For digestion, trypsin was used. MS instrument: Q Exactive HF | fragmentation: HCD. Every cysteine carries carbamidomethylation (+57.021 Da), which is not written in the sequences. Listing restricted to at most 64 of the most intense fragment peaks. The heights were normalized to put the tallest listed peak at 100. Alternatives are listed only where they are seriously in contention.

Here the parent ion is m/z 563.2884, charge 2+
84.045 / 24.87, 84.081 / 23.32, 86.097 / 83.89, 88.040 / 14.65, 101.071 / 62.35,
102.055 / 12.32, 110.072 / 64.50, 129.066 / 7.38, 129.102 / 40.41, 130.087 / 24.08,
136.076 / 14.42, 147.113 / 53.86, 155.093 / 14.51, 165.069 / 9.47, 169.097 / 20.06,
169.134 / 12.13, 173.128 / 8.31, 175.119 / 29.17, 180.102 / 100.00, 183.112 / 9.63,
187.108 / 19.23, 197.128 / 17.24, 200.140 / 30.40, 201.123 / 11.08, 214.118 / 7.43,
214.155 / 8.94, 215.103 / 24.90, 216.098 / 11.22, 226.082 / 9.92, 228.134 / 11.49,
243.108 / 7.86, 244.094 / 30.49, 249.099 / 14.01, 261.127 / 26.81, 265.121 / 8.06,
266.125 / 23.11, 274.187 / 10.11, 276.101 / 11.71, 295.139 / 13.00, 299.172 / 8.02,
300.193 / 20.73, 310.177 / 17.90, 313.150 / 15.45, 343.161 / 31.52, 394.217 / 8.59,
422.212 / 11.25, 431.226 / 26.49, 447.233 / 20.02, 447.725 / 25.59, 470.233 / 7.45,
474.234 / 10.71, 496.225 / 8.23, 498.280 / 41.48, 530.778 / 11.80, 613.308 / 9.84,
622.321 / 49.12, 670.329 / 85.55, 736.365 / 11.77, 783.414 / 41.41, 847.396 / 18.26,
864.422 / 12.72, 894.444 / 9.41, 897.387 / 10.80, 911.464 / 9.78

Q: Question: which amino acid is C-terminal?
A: R, that is, arginine.

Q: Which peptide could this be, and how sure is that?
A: {"VDQLGDSHVR": "confident"}

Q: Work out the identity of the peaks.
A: 84.045 [Imm-Q-NH3], 86.097 [Imm-L/I], 88.040 [Imm-D], 101.071 [Imm-Q], 110.072 [Imm-H], 175.119 [y1], 187.108 [a2], 215.103 [b2], 274.187 [y2], 299.172 [internal-QLG], 343.161 [b3], 394.217 [y3-NH3], 447.233 [y8-H2O 2+], 447.725 [y8-NH3 2+], 498.280 [y4], 613.308 [y5], 670.329 [y6], 783.414 [y7], 894.444 [y8-NH3], 911.464 [y8]

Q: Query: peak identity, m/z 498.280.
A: m/z 498.280 is identified as y4, representing the last 4 residues (SHVR), charge 1+.

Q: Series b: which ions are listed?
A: b2 and b3.

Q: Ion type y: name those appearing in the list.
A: y1, y2, y4, y5, y6, y7 and y8.